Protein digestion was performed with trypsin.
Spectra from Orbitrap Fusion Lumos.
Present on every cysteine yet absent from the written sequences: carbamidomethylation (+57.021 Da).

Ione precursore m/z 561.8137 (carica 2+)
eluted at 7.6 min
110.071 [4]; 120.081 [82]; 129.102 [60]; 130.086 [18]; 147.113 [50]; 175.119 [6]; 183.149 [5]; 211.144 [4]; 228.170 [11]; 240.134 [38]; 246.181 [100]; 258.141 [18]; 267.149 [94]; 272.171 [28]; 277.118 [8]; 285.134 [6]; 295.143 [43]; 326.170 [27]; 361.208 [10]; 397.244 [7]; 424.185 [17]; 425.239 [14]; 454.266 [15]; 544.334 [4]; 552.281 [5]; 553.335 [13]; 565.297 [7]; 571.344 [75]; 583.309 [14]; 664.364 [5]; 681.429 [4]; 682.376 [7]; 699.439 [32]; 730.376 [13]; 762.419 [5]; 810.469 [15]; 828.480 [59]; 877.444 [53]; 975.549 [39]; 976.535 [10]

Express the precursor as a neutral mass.
Subtract 1.00728 from the m/z and multiply the result by 2: 1121.613 Da.

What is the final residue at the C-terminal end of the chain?
The residue is lysine (K).

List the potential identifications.
- FFEKPIDVK [99%]

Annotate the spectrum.
  246.181 y2
  267.149 a2
  120.081 imm. F
  571.344 y5
  129.102 y1-H2O
  828.480 y7
  877.444 b7
  147.113 y1
  295.143 b2
  975.549 y8
  699.439 y6
  326.170 internal PID
  130.086 y1-NH3
  424.185 b3
  454.266 internal KPID
  810.469 y7-H2O
  425.239 internal PIDV
  553.335 y5-H2O
  228.170 y2-H2O
  361.208 y3
  277.118 internal FE
  183.149 internal PI-CO
  552.281 b4
  762.419 b6
  211.144 internal PI
  681.429 y6-H2O

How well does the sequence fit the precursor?
m/z calculated: 561.8133. Resulting error: +0.7 ppm.